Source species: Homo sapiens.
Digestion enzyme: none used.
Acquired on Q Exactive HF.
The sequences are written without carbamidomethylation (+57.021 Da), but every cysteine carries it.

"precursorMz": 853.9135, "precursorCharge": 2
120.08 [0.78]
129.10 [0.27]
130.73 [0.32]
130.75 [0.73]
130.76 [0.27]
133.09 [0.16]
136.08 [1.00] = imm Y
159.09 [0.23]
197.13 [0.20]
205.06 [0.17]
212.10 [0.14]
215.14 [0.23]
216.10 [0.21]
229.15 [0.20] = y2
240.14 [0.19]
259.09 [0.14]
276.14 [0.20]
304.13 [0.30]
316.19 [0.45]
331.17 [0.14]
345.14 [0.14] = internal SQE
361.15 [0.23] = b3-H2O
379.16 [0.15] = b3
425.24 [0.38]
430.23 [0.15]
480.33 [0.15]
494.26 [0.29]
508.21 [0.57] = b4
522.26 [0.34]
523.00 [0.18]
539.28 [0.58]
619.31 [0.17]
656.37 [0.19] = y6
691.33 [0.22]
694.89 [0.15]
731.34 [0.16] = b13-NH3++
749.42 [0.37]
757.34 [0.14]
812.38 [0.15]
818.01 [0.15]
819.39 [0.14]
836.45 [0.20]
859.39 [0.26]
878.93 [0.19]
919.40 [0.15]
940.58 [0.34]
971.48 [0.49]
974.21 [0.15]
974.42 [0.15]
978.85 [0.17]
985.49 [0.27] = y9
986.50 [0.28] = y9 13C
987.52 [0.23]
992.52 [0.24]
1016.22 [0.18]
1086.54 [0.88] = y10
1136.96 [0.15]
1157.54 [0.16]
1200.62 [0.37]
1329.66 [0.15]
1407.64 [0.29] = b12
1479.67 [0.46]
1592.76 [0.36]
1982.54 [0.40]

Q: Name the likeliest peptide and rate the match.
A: YSQEITAEEAREALP (almost certain)

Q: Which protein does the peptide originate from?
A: Vacuolar-sorting protein SNF8 (SNF8, Q96H20), residues 244 to 258.